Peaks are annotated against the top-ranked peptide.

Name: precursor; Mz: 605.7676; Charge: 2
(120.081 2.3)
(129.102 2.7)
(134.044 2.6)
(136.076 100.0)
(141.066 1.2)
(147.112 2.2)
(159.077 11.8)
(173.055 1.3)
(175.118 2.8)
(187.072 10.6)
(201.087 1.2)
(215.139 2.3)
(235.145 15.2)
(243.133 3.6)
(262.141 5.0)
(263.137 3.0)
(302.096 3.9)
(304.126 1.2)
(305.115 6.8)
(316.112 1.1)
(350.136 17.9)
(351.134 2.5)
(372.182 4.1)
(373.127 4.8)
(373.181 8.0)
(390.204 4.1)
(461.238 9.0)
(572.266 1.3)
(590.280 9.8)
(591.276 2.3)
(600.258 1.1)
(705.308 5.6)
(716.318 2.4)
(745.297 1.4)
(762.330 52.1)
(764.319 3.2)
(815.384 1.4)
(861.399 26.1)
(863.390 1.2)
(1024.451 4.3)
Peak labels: y1 (147.112) | y2 (262.141) | y3 (390.204) | y4 (461.238) | y5 (590.280) | y6 (705.308) | y7 (762.330) | y8 (861.399) | b2 (187.072) | b3 (350.136) | y1-H2O (129.102) | y5-H2O (572.266) | y7-NH3 (745.297) | a2 (159.077) | int. GD (173.055) | int. EA (201.087) | immonium Y (136.076)
Proposed peptide: DAYVGDEAQS(fo)K
P(correct): 90%
Next best: none
PTMs: formylation on S10 | Chemical formula: C50H75N13O22 | Calculated monoisotopic mass: 1209.5150 Da | Share of listed intensity explained: 76% | Backbone bonds with an ion: 9 of 10 | Neutral mass: 1209.521 Da | Stretches of unproven order: D1-A2

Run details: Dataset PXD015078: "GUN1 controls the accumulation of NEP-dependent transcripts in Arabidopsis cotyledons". The sample was sourced from Arabidopsis thaliana. Conditions of this sample: strain: Col-0; genotype: wild type; material: seedlings (cotyledons); treatment: lincomycin; time: 6 days after sowing; extract: soluble protein fraction. enzyme=trypsin. These spectra were measured on Q Exactive.